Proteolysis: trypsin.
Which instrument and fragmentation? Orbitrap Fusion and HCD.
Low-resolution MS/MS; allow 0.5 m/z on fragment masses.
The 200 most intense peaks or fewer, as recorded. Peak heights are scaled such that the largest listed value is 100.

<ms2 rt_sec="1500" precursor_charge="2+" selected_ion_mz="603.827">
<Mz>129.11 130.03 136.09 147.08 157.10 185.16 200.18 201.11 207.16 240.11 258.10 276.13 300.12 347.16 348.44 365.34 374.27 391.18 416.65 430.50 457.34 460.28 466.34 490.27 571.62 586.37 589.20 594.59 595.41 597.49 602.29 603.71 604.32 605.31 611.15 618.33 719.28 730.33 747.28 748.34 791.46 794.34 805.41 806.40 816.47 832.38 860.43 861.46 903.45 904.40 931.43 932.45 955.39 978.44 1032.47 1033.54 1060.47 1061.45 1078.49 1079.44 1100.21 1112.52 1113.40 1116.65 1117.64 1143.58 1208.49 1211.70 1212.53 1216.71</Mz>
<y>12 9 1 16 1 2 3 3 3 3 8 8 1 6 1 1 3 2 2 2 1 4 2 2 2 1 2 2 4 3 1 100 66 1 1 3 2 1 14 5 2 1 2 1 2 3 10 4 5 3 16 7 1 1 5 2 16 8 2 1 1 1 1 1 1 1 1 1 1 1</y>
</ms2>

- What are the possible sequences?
  SFRVQELAEK
Confidence: firm, 99%

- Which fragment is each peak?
  147.08 y1, 276.13 y2, 347.16 y3, 460.28 y4, 589.20 y5, 816.47 y7, 391.18 b3, 490.27 b4, 618.33 b5, 747.28 b6, 860.43 b7, 931.43 b8, 466.34 b8^2, 1060.47 b9, 129.11 y1-H2O, 258.10 y2-H2O, 955.39 y8-NH3, 730.33 b6-NH3, 207.16 a2, 903.45 a8, 594.59 p-H2O^2, 748.34 b6 isotope, 861.46 b7 isotope, 932.45 b8 isotope, 1061.45 b9 isotope

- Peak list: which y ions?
  y1, y2, y3, y4, y5 and y7.

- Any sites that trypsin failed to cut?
  missed=1; after R3.